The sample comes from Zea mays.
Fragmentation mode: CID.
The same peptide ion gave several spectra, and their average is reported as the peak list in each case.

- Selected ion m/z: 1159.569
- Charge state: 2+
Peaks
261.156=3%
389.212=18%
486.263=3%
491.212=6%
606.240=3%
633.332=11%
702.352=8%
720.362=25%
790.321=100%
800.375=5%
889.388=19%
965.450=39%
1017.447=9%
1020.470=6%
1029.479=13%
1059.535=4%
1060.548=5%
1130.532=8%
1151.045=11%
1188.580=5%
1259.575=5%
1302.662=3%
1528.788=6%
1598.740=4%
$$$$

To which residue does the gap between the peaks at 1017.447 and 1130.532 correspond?
Peak-to-peak difference 113.085; matches leucine or isoleucine (L/I), residue mass 113.084.

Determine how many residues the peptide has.
It has 20 residues.

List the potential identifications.
LFQPFSPELELQVPSDDSNR (99%)

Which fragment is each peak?
mz,ion
261.16,b2
389.21,b3
486.26,b4
491.21,y4
606.24,y5
633.33,b5
702.35,b6-H2O
720.36,b6
790.32,y7
889.39,y8
965.45,y17++
1017.45,y9
1020.47,y18-H2O++
1029.48,y18++
1059.54,b9
1060.55,b9 iso1
1130.53,y10
1151.05,prec-NH3++
1188.58,b10
1259.58,y11
1528.79,b13
1598.74,y14

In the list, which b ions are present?
b2, b3, b4, b5, b6, b9, b10 and b13.

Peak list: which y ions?
y4, y5, y7, y8, y9, y10, y11, y14, y17 and y18.

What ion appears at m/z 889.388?
Identity of m/z 889.388: y8 - the last 8 residues (VPSDDSNR), charge 1+.

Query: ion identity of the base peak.
The peak at m/z 790.321 comes from y7, that is, the last 7 residues (PSDDSNR), charge 1+.